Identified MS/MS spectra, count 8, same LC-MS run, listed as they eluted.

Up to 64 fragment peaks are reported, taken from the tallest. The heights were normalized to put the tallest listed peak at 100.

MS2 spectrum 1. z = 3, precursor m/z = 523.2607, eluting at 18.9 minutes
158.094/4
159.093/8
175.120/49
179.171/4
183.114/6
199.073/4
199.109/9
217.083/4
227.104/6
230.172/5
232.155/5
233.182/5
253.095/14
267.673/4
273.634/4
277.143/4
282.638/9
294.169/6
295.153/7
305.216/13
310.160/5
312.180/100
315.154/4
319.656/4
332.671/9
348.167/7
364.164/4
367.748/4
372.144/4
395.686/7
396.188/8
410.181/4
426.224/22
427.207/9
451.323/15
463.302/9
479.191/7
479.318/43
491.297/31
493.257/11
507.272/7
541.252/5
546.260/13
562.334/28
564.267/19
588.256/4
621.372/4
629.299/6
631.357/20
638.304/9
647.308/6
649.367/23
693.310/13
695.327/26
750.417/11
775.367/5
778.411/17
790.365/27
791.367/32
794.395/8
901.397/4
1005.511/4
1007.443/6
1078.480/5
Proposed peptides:
- [TMTpro]-WASEPEHDHR 99%
Chemical formula: C62[13C]7H99N19[15N]2O21; Precursor error: +6.5 ppm; Explained intensity: 63%
Explained peaks:
  158.094 y1-NH3
  159.093 W immonium
  175.120 y1
  199.073 internal-SE-H2O
  199.109 internal-EP-CO
  217.083 internal-SE
  227.104 internal-EP
  253.095 internal-HD
  273.634 y4-H2O++
  282.638 y4++
  294.169 y2-H2O
  295.153 y2-NH3
  305.216 cleaved tag
  312.180 y2
  364.164 internal-PEH
  395.686 y6++
  410.181 y3-NH3
  427.207 y3
  463.302 a1
  479.191 internal-PEHD
  491.297 b1
  546.260 y4-H2O
  562.334 b2
  564.267 y4
  621.372 a3
  631.357 b3-H2O
  649.367 b3
  693.310 y5
  750.417 a4
  778.411 b4
  790.365 y6
  901.397 y7-H2O

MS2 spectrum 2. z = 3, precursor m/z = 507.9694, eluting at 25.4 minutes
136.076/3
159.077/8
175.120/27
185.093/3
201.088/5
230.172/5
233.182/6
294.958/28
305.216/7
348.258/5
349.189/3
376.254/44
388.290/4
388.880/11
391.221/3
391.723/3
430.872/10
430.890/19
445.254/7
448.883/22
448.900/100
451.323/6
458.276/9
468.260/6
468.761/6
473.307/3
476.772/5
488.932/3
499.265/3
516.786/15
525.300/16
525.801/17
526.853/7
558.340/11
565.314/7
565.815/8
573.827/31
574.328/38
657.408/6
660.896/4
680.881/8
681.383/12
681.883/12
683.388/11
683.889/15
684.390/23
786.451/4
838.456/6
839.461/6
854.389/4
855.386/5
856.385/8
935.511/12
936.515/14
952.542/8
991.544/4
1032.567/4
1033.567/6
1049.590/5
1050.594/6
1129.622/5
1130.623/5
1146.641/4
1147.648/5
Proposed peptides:
- [TMTpro]-APPPGPSRPSVR 90%
Chemical formula: C61[13C]7H113N19[15N]2O18; Precursor error: +7.6 ppm; Explained intensity: 45%
Explained peaks:
  175.120 y1
  305.216 cleaved tag
  348.258 a1
  349.189 internal-PPPG
  376.254 b1
  391.221 y7-NH3++
  458.276 y4
  468.260 y9-NH3++
  468.761 y9-NH3++ iso1
  473.307 b2
  476.772 y9++
  516.786 y10-NH3++
  525.300 y10++
  525.801 y10++ iso1
  565.314 y11-NH3++
  565.815 y11-NH3++ iso1
  573.827 y11++
  574.328 y11++ iso1
  838.456 y8-NH3
  935.511 y9-NH3
  936.515 y9-NH3 iso1
  952.542 y9
  1032.567 y10-NH3
  1049.590 y10
  1050.594 y10 iso1
  1129.622 y11-NH3
  1130.623 y11-NH3 iso1
  1146.641 y11
  1147.648 y11 iso1

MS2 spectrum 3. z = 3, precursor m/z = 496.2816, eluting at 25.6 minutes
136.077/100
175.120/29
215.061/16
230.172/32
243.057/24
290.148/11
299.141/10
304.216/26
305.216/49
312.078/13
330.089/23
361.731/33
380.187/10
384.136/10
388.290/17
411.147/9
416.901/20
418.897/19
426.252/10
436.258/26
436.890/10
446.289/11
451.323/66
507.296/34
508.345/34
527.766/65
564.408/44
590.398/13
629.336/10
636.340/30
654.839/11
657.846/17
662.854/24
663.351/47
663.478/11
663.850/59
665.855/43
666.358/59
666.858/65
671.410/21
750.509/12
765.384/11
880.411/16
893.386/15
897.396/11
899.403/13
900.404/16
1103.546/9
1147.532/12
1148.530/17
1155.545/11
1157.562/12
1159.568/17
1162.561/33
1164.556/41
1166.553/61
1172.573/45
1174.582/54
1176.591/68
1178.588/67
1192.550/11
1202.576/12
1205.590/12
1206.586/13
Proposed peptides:
- [TMTpro]-MAEEDRK[TMTpro] 99%
Chemical formula: C50[13C]14H109N13[15N]4O20S; Precursor error: +8.3 ppm; Explained intensity: 18%
Explained peaks:
  304.216 y2++
  305.216 cleaved tag
  361.731 y3++
  426.252 y4++
  436.258 b1
  451.323 y1
  507.296 b2
  590.398 y2-NH3
  636.340 b3
  765.384 b4
  880.411 b5

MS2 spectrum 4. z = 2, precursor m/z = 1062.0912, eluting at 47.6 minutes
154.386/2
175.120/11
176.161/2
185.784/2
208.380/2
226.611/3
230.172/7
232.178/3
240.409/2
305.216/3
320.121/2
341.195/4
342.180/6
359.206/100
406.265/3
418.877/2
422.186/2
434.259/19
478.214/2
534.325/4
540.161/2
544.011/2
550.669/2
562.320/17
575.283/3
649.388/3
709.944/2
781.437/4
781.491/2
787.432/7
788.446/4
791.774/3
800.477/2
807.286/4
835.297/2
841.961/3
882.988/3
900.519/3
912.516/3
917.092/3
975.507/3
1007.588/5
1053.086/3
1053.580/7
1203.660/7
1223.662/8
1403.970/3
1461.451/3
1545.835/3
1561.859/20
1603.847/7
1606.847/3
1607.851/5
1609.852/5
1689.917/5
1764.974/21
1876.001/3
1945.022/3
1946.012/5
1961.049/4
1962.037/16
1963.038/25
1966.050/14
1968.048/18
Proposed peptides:
- [TMTpro]-EQPQLSEK[TMTpro]TDPSR 99%
Chemical formula: C78[13C]14H153N21[15N]4O31; Precursor error: +7.7 ppm; Explained intensity: 57%
Explained peaks:
  175.120 y1
  305.216 cleaved tag
  341.195 y3-H2O
  342.180 y3-NH3
  359.206 y3
  406.265 a1
  434.259 b1
  534.325 a2
  562.320 b2
  575.283 y5
  649.388 internal-SEK[TMTpro]
  781.437 y11++
  787.432 b4
  882.988 b10++
  900.519 b5
  1007.588 y6
  1053.086 p-H2O++
  1053.580 p-NH3++
  1223.662 y8
  1561.859 y11
  1689.917 y12
  1764.974 b10

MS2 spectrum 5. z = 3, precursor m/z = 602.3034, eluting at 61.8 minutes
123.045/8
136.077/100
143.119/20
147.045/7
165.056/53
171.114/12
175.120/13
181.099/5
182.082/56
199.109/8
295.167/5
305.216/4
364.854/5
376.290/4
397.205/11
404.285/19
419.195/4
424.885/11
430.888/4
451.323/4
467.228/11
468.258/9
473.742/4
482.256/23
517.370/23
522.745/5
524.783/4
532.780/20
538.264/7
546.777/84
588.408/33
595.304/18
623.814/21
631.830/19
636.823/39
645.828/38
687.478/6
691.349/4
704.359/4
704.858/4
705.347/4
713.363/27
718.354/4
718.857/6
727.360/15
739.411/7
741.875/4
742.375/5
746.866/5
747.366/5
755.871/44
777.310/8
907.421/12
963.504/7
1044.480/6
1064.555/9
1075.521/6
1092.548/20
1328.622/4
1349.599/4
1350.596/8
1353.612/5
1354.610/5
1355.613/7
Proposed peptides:
- [TMTpro]-YRDSHEPTYGIY 99%
Chemical formula: C76[13C]7H118N18[15N]2O25; Precursor error: +7.3 ppm; Explained intensity: 58%
Explained peaks:
  136.077 Y immonium
  143.119 internal-GI-CO
  171.114 internal-GI
  181.099 internal-PT-H2O
  182.082 y1
  199.109 internal-PT
  295.167 y2
  305.216 cleaved tag
  419.195 internal-PTYG
  473.742 b5-NH3++
  482.256 b5++
  538.264 b6-NH3++
  546.777 b6++
  595.304 b7++
  636.823 b8-H2O++
  645.828 b8++
  718.354 b9-H2O++
  718.857 b9-H2O++ iso1
  727.360 b9++
  739.411 b3
  746.866 b10-H2O++
  747.366 b10-H2O++ iso1
  755.871 b10++
  963.504 b5
  1064.555 a6
  1075.521 b6-NH3
  1092.548 b6

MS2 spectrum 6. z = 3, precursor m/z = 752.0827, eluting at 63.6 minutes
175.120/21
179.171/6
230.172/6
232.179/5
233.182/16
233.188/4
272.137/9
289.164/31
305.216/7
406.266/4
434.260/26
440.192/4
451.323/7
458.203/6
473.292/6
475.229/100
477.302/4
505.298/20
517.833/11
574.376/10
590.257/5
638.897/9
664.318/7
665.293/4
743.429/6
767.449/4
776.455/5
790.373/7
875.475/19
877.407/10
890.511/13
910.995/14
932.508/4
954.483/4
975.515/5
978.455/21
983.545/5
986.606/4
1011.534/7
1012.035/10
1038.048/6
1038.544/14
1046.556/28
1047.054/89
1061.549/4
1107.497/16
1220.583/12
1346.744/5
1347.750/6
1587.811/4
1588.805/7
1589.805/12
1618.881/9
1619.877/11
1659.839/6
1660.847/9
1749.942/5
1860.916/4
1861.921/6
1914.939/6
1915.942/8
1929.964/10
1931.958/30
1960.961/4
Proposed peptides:
- [TMTpro]-EAPK[TMTpro]IETSSLDGENR 99%
Chemical formula: C83[13C]14H162N22[15N]4O34; Precursor error: +7.3 ppm; Explained intensity: 51%
Explained peaks:
  175.120 y1
  272.137 y2-NH3
  289.164 y2
  305.216 cleaved tag
  406.266 a1
  434.260 b1
  458.203 y4-NH3
  475.229 y4
  477.302 a2
  505.298 b2
  517.833 b4++
  574.376 b5++
  590.257 y5
  638.897 b6++
  767.449 b9-H2O++
  776.455 b9++
  790.373 y7
  875.475 y13++
  877.407 y8
  890.511 b11++
  910.995 y14++
  978.455 y9
  983.545 b13++
  1107.497 y10
  1220.583 y11
  1749.942 y13

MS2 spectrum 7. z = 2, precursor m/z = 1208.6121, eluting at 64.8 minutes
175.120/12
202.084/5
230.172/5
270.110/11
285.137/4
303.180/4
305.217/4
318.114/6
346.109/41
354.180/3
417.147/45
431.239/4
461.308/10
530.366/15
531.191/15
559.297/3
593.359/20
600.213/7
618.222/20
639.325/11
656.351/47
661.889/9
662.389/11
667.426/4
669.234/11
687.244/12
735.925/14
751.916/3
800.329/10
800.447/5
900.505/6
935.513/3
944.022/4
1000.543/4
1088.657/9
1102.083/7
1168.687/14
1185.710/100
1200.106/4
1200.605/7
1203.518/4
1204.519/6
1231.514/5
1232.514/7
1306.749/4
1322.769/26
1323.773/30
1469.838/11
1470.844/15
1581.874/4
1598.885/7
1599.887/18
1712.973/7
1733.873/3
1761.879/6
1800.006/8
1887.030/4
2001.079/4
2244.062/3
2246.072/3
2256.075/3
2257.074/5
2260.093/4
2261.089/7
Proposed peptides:
- [Acetyl]-GDMANSSIEFHPK[TMTpro]PQQQR 99%
Chemical formula: C97[13C]7H163N29[15N]2O33S; Precursor error: +7.1 ppm; Explained intensity: 71%
Explained peaks:
  175.120 y1
  202.084 internal-NS
  285.137 internal-FH
  303.180 y2
  305.217 cleaved tag
  318.114 a3
  346.109 b3
  354.180 internal-PQQ
  417.147 b4
  431.239 y3
  530.366 internal-PK[TMTpro]
  531.191 b5
  559.297 y4
  600.213 b6-H2O
  618.222 b6
  639.325 y5-NH3
  656.351 y5
  667.426 internal-HPK[TMTpro]
  687.244 b7-H2O
  800.329 b8-H2O
  1000.543 y14++
  1088.657 y6
  1168.687 y7-NH3
  1185.710 y7
  1200.106 p-NH3++
  1200.605 p-NH3++ iso1
  1203.518 a11
  1231.514 b11
  1232.514 b11 iso1
  1322.769 y8
  1323.773 y8 iso1
  1469.838 y9
  1470.844 y9 iso1
  1598.885 y10

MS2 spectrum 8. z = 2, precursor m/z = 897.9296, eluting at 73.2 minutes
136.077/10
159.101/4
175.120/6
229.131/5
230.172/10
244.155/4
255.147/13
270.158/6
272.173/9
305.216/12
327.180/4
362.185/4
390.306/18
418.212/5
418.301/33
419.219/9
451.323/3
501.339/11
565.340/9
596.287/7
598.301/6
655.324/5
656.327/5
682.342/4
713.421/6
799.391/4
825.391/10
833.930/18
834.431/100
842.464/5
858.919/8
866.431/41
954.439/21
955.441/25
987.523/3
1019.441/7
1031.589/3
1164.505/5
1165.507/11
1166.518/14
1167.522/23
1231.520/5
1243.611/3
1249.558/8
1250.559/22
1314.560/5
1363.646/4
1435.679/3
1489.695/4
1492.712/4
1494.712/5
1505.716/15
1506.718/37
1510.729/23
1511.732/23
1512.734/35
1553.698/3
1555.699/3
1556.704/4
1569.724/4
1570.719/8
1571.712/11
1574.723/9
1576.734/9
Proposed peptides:
- [TMTpro]-LM[Oxidation]PDEGSM[Oxidation]YYPR 90%
Chemical formula: C72[13C]7H120N16[15N]2O25S2; Precursor error: +8.8 ppm; Explained intensity: 28%
Explained peaks:
  136.077 Y immonium
  175.120 y1
  255.147 y2-NH3
  272.173 y2
  305.216 cleaved tag
  390.306 a1
  418.212 y3-NH3
  418.301 b1
  501.339 b2-CH4SO
  565.340 b2
  598.301 y4
  713.421 b4-CH4SO
  825.391 y7-CH4SO
  842.464 b5-CH4SO
  954.439 y8-CH4SO
  955.441 y8-CH4SO iso1
  1166.518 y10-CH4SO

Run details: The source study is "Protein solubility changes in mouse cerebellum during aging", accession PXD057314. Sample source (organism): Mus musculus. Recorded for this sample: run type: fraction series; material: cerebellum; fraction: 54. Cleavage enzyme: trypsin. Fragment spectra were generated by HCD and measured on Orbitrap Exploris 480.